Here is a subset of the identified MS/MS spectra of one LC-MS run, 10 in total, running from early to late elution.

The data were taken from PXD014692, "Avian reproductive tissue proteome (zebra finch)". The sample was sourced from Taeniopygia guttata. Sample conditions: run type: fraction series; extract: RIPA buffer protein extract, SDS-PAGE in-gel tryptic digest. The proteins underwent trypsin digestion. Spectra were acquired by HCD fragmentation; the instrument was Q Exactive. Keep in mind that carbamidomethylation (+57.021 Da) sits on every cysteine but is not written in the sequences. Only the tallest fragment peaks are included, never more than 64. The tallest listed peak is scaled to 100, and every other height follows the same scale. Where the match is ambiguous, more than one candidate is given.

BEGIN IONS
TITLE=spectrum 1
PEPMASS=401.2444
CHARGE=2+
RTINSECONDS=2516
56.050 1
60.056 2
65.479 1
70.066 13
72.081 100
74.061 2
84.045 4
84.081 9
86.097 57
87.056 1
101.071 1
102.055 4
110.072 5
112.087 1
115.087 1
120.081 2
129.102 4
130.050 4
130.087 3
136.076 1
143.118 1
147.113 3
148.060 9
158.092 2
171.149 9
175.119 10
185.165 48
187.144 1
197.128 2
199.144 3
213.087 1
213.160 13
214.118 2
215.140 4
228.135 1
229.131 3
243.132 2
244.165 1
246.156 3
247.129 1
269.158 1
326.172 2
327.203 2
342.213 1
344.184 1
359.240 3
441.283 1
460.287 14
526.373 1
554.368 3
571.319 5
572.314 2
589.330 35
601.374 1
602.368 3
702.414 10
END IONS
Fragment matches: 175.119 is y1, 246.156 is y2, 359.240 is y3, 460.287 is y4, 589.330 is y5, 702.414 is y6, 213.160 is b2, 158.092 is y1-NH3, 229.131 is y2-NH3, 342.213 is y3-NH3, 571.319 is y5-H2O, 185.165 is a2, 187.144 is int. TL-CO, 197.128 is int. TL-H2O, 215.140 is int. TL, 243.132 is int. LE, 326.172 is int. LET-H2O, 344.184 is int. LET, 72.081 is Imm-V, 74.061 is Imm-T, 84.045 is Imm-E-H2O, 86.097 is Imm-L/I, 102.055 is Imm-E, 112.087 is Imm-R-NH3
Peptide: VLETLAR (confidence 99%)
Cleavages seen: 6 of 6
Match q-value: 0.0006
Protein match: CDGSH iron-sulfur domain-containing protein 2 (CISD2, H0YZS9)
Residues: 2-8
Species: Taeniopygia guttata

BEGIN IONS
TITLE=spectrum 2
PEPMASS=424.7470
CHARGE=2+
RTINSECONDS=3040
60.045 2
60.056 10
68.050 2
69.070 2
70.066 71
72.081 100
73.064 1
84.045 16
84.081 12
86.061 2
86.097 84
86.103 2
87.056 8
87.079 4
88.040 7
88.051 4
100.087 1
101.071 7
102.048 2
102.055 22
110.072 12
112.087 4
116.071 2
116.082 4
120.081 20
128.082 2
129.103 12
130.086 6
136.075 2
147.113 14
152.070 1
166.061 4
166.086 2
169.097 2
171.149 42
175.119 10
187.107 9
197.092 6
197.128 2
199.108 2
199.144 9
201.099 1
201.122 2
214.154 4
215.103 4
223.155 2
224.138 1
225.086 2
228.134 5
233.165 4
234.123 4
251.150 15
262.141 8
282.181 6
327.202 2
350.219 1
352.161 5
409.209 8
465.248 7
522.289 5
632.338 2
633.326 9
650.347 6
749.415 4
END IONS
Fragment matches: 147.113 is y1, 262.141 is y2, 409.209 is y3, 522.289 is y4, 650.347 is y5, 749.415 is y6, 199.144 is b2, 327.202 is b3, 129.103 is y1-H2O, 130.086 is y1-NH3, 632.338 is y5-H2O, 633.326 is y5-NH3, 171.149 is a2, 228.134 is int. VQ, 72.081 is Imm-V, 84.045 is Imm-Q-NH3, 84.081 is Imm-K-NH3, 86.097 is Imm-L/I, 88.040 is Imm-D, 101.071 is Imm-Q, 120.081 is Imm-F
Peptide: VVQIFDK (confidence 99%)
Cleavages seen: 6 of 6
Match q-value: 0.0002
Protein match: UMP-CMP kinase (CMPK1, A0A674GJ51)
Residues: 188-194
Species: Taeniopygia guttata

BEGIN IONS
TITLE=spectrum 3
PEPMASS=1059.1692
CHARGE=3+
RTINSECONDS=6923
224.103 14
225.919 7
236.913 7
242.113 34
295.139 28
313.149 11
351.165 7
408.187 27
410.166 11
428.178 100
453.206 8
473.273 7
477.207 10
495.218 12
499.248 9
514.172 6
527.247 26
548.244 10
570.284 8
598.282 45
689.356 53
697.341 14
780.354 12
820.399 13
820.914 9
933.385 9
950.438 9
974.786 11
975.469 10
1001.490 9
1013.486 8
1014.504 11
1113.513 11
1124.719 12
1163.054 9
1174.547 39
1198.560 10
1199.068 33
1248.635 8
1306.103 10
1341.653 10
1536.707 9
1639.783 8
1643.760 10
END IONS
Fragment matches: 689.356 is y6, 1014.504 is y9, 1174.547 is y10, 1639.783 is y14, 820.399 is y14^2, 1013.486 is y17^2, 1113.513 is y19^2, 1163.054 is y20^2, 1198.560 is y21^2, 351.165 is b4, 408.187 is b5, 495.218 is b6, 780.354 is b9, 1536.707 is b16, 1001.490 is b20^2, 499.248 is y9-NH3^2, 477.207 is b6-H2O, 548.244 is b7-H2O, 224.103 is int. PGS-H2O, 242.113 is int. PGS, 313.149 is int. APGS, 428.178 is int. PGSAD, 527.247 is int. PGSADV
Peptide: [-17.0265]-QAAPGSADVAVAEEKEPRPDCPLDSEQLGR (confidence 90%)
Cleavages seen: 11 of 29
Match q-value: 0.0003

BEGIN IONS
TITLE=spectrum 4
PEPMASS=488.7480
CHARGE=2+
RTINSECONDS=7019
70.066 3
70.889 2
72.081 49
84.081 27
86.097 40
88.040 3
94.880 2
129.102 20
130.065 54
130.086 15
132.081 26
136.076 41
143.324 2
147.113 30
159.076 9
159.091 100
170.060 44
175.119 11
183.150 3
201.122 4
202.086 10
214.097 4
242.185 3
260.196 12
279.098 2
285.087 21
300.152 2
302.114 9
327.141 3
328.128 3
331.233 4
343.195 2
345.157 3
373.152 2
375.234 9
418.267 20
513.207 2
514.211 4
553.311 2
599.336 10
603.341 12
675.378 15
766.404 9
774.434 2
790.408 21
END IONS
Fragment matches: 147.113 is y1, 260.196 is y2, 331.233 is y3, 418.267 is y4, 675.378 is y6, 790.408 is y7, 302.114 is b2, 373.152 is b3, 129.102 is y1-H2O, 130.086 is y1-NH3, 242.185 is y2-H2O, 201.122 is y4-NH3^2, 345.157 is a3, 159.076 is int. SA, 84.081 is Imm-K-NH3, 86.097 is Imm-L/I, 88.040 is Imm-D, 159.091 is Imm-W
Peptide: WDAWSALK (confidence 99%)
Cleavages seen: 7 of 7
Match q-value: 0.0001

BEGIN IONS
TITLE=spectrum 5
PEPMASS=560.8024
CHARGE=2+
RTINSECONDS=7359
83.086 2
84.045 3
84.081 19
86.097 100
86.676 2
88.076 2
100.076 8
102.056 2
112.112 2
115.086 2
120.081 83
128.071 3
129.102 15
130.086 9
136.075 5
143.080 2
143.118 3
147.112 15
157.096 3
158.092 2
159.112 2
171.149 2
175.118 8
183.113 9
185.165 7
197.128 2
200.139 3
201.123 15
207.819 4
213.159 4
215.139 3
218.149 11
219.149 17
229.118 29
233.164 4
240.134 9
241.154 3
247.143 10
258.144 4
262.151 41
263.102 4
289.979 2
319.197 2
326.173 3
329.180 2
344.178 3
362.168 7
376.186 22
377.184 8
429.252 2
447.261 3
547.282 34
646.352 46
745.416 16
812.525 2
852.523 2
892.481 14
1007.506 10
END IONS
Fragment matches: 175.118 is y1, 262.151 is y2, 377.184 is y3, 547.282 is y5, 646.352 is y6, 745.416 is y7, 892.481 is y8, 1007.506 is y9, 229.118 is b2, 376.186 is b3, 158.092 is y1-NH3, 201.123 is a2, 129.102 is int. VG-CO, 157.096 is int. VG, 219.149 is int. FV-CO, 247.143 is int. FV, 263.102 is int. DF, 362.168 is int. DFV, 86.097 is Imm-L/I, 120.081 is Imm-F
Peptide: IDFVVGLDSR (confidence 99%)
Cleavages seen: 8 of 9
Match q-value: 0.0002

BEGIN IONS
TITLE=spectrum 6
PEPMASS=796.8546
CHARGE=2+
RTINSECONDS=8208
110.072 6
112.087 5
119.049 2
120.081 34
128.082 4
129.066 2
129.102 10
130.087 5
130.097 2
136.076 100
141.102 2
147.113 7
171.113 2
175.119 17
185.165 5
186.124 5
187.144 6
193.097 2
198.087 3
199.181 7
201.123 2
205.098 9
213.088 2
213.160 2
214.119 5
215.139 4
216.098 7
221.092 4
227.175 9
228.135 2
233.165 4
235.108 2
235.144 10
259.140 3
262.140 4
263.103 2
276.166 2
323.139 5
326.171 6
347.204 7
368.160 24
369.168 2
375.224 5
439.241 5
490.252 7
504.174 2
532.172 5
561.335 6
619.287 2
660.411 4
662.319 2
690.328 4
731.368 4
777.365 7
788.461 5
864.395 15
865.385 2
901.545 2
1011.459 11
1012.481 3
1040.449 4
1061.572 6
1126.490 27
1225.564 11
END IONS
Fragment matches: 147.113 is y1, 262.140 is y2, 375.224 is y3, 490.252 is y4, 619.287 is y5, 690.328 is y6, 777.365 is y7, 864.395 is y8, 1011.459 is y9, 1126.490 is y10, 1225.564 is y11, 205.098 is b2, 368.160 is b3, 129.102 is y1-H2O, 130.087 is y1-NH3, 193.097 is int. GY-CO, 221.092 is int. GY, 235.108 is int. FS, 263.103 is int. DF, 120.081 is Imm-F, 136.076 is Imm-Y
Peptide: FGYVDFSSAEDLDK (confidence 90%)
Cleavages seen: 12 of 13
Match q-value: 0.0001
Protein match: Nucleolin (NCL, H0ZHN1)
Residues: 321-334
Species: Taeniopygia guttata

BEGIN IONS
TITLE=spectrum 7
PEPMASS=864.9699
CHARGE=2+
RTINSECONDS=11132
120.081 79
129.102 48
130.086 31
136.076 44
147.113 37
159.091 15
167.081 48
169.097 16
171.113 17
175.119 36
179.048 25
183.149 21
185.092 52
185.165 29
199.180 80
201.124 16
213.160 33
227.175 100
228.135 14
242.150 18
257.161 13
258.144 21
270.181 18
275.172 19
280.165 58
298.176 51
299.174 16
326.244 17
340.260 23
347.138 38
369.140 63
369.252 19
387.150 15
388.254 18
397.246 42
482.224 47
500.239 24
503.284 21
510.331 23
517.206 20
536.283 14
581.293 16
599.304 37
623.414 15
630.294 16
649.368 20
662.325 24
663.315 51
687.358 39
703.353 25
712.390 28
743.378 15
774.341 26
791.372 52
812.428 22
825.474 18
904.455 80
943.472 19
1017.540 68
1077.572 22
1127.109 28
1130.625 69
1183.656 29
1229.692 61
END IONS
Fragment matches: 147.113 is y1, 275.172 is y2, 388.254 is y3, 503.284 is y4, 663.315 is y5, 791.372 is y6, 904.455 is y7, 1017.540 is y8, 1130.625 is y9, 1229.692 is y10, 387.150 is b4, 500.239 is b5, 599.304 is b6, 712.390 is b7, 825.474 is b8, 129.102 is y1-H2O, 130.086 is y1-NH3, 257.161 is y2-H2O, 258.144 is y2-NH3, 774.341 is y6-NH3, 369.140 is b4-H2O, 482.224 is b5-H2O, 581.293 is b6-H2O, 280.165 is int. PSI-H2O, 298.176 is int. PSI, 326.244 is int. IVL, 340.260 is int. LLL, 397.246 is int. PSIV, 510.331 is int. PSIVL, 517.206 is int. LQCD, 623.414 is int. PSIVLL
Peptide: SDPSIVLLLQCDIQK (confidence 90%)
Cleavages seen: 11 of 14
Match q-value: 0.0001

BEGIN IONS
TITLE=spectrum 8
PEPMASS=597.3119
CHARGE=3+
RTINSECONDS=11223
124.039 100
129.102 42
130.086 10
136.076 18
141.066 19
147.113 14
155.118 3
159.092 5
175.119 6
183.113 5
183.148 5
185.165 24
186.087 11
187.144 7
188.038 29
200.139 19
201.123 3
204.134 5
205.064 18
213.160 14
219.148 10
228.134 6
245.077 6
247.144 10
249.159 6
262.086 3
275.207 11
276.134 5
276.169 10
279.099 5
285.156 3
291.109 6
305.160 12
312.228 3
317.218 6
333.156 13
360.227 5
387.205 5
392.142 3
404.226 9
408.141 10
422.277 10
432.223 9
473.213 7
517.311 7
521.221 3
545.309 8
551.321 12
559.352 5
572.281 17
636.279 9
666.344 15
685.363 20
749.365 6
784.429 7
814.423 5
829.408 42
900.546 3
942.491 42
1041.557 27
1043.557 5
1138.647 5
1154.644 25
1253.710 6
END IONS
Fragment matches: 147.113 is y1, 275.207 is y2, 422.277 is y3, 551.321 is y4, 666.344 is y5, 829.408 is y6, 942.491 is y7, 1041.557 is y8, 1154.644 is y9, 1253.710 is y10, 205.064 is b2, 262.086 is b3, 636.279 is b7, 749.365 is b8, 129.102 is y1-H2O, 130.086 is y1-NH3, 784.429 is y14-H2O^2, 141.066 is b2-CH4SO, 473.213 is b6-CH4SO, 572.281 is b7-CH4SO, 685.363 is b8-CH4SO, 186.087 is int. GGA, 276.134 is int. GAF, 312.228 is int. VLV, 333.156 is int. GGAF, 360.227 is int. FVL, 392.142 is int. DEF, 408.141 is int. YDE, 521.221 is int. LYDE, 136.076 is Imm-Y
Peptide: GM[+15.9949]GGAFVLVLYDEFKK (confidence 99%)
Cleavages seen: 12 of 15
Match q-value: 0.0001

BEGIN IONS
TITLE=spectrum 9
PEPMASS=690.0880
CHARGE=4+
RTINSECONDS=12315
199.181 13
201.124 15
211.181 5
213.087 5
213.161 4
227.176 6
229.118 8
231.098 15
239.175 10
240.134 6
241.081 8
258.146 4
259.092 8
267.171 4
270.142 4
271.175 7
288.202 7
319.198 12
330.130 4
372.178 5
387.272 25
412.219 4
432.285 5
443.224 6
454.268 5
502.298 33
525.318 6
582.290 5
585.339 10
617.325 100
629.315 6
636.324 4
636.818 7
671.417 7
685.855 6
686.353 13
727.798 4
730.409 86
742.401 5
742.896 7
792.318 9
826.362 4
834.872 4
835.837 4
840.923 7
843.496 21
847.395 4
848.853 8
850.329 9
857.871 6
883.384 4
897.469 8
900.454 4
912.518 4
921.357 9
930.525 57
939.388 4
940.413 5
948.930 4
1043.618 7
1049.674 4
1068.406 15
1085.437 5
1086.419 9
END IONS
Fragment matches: 288.202 is y2, 387.272 is y3, 502.298 is y4, 617.325 is y5, 730.409 is y6, 843.496 is y7, 930.525 is y8, 1043.618 is y9, 259.092 is b2, 939.388 is b9, 1086.419 is b10, 857.871 is b15^2, 271.175 is y2-NH3, 912.518 is y8-H2O, 241.081 is b2-H2O, 850.329 is b8-H2O, 1068.406 is b10-H2O, 727.798 is b13-H2O^2, 792.318 is b14-H2O^2, 848.853 is b15-H2O^2, 231.098 is a2, 199.181 is int. LI-CO, 201.124 is int. IS, 213.161 is int. VL, 227.176 is int. LI, 229.118 is int. ID, 240.134 is int. KE-H2O, 258.146 is int. KE, 330.130 is int. DDV, 372.178 is int. EEL
Peptide: EEGGEHTQAM[+15.9949]KEEELISLIDDVLR (confidence 90%)
Cleavages seen: 11 of 23
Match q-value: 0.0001
Protein match: Multiple coagulation factor deficiency 2, ER cargo receptor complex subunit (MCFD2, A0A674H9D1)
Residues: 154-177
Species: Taeniopygia guttata

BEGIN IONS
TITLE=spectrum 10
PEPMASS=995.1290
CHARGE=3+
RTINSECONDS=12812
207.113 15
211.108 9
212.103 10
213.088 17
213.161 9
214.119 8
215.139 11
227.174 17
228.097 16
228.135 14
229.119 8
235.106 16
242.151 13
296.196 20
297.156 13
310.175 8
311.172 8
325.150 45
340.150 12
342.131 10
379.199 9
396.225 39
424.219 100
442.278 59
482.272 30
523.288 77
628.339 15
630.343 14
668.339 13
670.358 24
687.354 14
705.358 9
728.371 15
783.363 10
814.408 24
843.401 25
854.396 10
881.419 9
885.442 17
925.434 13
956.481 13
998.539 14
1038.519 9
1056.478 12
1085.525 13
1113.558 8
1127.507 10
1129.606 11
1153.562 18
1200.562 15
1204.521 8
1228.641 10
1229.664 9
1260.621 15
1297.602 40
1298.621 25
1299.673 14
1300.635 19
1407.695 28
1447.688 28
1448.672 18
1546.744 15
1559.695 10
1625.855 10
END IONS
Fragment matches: 728.371 is y6, 843.401 is y7, 956.481 is y8, 1085.525 is y9, 1200.562 is y10, 1297.602 is y11, 1559.695 is y13, 1448.672 is y25^2, 235.106 is b2, 207.113 is a2
Peptide: SFTPASFLEEDTVDFPDELDTSFFAR (confidence 90%)
Cleavages seen: 9 of 25
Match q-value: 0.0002
Protein match: Inactive rhomboid protein (RHBDF1, A0A674H345)
Residues: 277-302
Species: Taeniopygia guttata